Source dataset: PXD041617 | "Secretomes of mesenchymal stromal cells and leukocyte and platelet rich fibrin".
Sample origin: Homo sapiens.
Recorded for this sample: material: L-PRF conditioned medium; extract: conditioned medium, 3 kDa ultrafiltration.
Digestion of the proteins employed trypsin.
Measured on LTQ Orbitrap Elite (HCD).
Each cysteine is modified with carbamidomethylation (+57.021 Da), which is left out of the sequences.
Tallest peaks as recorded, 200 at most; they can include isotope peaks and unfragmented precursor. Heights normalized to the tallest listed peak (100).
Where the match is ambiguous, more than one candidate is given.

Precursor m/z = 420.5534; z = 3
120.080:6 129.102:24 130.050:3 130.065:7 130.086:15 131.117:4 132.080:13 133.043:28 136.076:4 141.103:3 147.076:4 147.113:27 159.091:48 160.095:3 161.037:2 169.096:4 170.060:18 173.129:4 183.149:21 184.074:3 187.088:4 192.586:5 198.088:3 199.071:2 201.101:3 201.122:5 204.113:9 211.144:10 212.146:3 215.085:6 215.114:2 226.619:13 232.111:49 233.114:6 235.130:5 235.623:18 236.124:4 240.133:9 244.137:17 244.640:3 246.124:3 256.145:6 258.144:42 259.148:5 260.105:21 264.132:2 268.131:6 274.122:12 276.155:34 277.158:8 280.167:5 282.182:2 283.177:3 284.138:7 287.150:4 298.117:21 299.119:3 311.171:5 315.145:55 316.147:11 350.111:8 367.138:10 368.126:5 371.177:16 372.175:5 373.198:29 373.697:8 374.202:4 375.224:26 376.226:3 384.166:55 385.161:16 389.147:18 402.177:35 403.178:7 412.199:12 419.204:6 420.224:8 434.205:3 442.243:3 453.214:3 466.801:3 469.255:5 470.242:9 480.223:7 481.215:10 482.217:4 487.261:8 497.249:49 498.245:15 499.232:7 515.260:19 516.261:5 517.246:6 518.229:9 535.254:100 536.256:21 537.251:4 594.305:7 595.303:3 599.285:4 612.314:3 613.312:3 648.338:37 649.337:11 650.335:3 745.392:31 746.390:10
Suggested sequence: WQSIPLCVEK (99%)
Calculated monoisotopic mass: 1258.6380 Da
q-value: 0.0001
Species: Homo sapiens
Peak annotations:
147.11 → y1 +K
276.16 → y2 +E
375.22 → y3 +V
535.25 → y4 +C
268.13 → y4²⁺
648.34 → y5 +L
745.39 → y6 +P
373.20 → y6²⁺
315.15 → b2 +WQ
402.18 → b3 +S
515.26 → b4 +I
612.31 → b5 +P
129.10 → y1-H2O
130.09 → y1-NH3
258.14 → y2-H2O
517.25 → y4-H2O
518.23 → y4-NH3
298.12 → b2-NH3
384.17 → b3-H2O
497.25 → b4-H2O
594.31 → b5-H2O
287.15 → a2
173.13 → internal SI-CO
183.15 → internal IP-CO
201.12 → internal SI
211.14 → internal IP
232.11 → internal CV-CO
260.11 → internal CV
274.12 → internal LC
371.18 → internal PLC
389.15 → internal CVE
470.24 → internal PLCV
599.29 → internal PLCVE
133.04 → Imm-C(cam)
159.09 → Imm-W
160.10 → Imm-W+i
212.15 → internal IP+i
233.11 → internal CV-CO+i
259.15 → y2-H2O+i
277.16 → y2+i
299.12 → b2-NH3+i
316.15 → b2+i
373.70 → y6²⁺+i
374.20 → y6²⁺+2i
376.23 → y3+i
403.18 → b3+i
516.26 → b4+i
536.26 → y4+i
595.30 → b5-H2O+i
649.34 → y5+i
650.34 → y5+2i
746.39 → y6+i